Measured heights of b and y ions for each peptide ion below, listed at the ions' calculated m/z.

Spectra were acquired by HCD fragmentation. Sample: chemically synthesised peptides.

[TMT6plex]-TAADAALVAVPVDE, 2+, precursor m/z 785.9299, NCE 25
263.09 4 y2
362.16 1 y3
459.21 100 y4
558.28 7 y5
588.32 2 b4
629.31 2 y6
730.39 6 b6
843.48 12 b7
942.55 13 b8
1013.58 21 b9
1112.65 45 b10

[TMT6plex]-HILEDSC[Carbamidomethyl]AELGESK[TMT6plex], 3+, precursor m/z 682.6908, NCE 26
361.72 2 b4^2
367.23 2 b1
376.28 19 y1
381.73 5 y5^2
419.24 8 b5^2
462.75 10 b6^2
463.31 36 y2
480.31 5 b2
542.77 16 b7^2
578.29 25 b8^2
592.35 21 y3
593.40 7 b3
642.81 91 b9^2
649.37 100 y4
699.35 15 b10^2
722.44 7 b4
727.86 9 b11^2
762.46 26 y5
792.38 2 b12^2
837.47 7 b5
891.50 11 y6
924.50 9 b6
962.54 5 y7
1084.53 7 b7
1122.57 1 y8
1155.57 6 b8
1284.61 14 b9
1397.69 1 b10

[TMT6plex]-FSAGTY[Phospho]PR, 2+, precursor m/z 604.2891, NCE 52
175.12 100 y1
272.17 82 y2
377.24 70 b1
464.27 71 b2
515.20 9 y3
535.31 47 b3
592.33 88 b4
616.25 6 y4
673.27 11 y5
693.38 17 b5
744.31 6 y6
831.34 4 y7

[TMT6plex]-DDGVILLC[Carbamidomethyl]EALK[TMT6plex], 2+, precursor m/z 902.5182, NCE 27
345.20 26 b1
376.28 64 y1
460.22 100 b2
489.36 23 y2
517.25 7 b3
560.40 34 y3
616.31 42 b4
689.44 14 y4
729.40 45 b5
842.48 35 b6
849.47 37 y5
955.57 26 b7
962.55 26 y6
1075.64 23 y7
1115.60 4 b8
1188.72 15 y8
1244.64 8 b9
1315.68 7 b10
1344.81 20 y10
1428.76 8 b11
1459.84 5 y11